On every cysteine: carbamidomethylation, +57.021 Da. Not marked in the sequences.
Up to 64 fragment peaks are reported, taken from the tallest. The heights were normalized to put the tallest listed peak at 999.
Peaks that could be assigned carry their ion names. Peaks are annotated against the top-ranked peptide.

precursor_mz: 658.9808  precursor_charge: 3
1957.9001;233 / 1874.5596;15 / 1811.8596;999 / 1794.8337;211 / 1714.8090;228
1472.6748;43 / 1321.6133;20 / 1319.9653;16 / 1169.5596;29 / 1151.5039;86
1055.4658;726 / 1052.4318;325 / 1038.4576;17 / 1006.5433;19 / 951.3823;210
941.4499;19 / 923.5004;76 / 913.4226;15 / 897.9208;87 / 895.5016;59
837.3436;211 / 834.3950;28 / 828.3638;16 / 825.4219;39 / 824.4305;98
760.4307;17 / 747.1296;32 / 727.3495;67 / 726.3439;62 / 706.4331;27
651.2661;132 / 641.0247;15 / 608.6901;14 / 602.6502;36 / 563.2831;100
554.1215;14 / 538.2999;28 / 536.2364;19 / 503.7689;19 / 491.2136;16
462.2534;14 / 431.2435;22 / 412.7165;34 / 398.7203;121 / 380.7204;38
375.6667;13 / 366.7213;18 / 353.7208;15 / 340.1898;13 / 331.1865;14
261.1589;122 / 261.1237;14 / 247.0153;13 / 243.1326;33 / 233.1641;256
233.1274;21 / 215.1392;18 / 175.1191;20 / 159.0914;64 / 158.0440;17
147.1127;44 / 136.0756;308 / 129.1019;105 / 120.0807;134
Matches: none found
Observed mass: 1973.921 Da

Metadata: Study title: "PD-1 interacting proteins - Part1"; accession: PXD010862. The sample was sourced from Mus musculus. Experimental condition: material: CD4+ effector T cells; extract: Strep-Tactin affinity purification of PD-1 complexes. Proteins were digested with trypsin. The peptides were measured on Orbitrap Fusion Lumos. The peak lists were processed by MaxQuant, which moves fragments of known charge to their 1+ m/z.